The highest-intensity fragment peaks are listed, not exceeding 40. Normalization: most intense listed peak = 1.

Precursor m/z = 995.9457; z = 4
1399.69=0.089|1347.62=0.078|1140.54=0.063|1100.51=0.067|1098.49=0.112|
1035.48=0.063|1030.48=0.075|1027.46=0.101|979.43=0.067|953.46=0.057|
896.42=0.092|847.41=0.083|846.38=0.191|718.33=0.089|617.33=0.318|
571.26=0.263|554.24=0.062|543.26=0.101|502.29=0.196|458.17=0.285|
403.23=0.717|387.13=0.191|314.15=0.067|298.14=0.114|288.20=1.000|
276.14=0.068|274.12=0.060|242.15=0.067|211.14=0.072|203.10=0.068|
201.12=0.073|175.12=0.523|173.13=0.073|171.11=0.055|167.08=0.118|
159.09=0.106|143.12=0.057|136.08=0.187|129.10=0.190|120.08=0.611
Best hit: C[+57.0215]PEALFQPSFLGMESC[+57.0215]GIHETTFNSIMKC[+47.9847]DVDIR
Confidence in the match: 0.40
Measured neutral mass: 3979.754 Da
Fragment matches:
120.08: F immonium
143.12: internal LG-CO
171.11: internal LG
173.13: internal SI-CO
175.12: y1
201.12: internal SI
203.10: internal TT
276.14: internal FQ
288.20: y2
298.14: internal PEA
387.13: b3
403.23: y3
458.17: b4
502.29: y4
543.26: a5
571.26: b5
617.33: y5
718.33: b6
846.38: b7
896.42: y7
1027.46: y8
1030.48: b9
1035.48: y17++
1140.54: y9
1347.62: b12

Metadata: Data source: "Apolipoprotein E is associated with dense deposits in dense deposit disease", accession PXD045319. Species: Homo sapiens. Sample conditions: material: laser-microdissected glomeruli (FFPE kidney biopsy). Digestion was done with trypsin.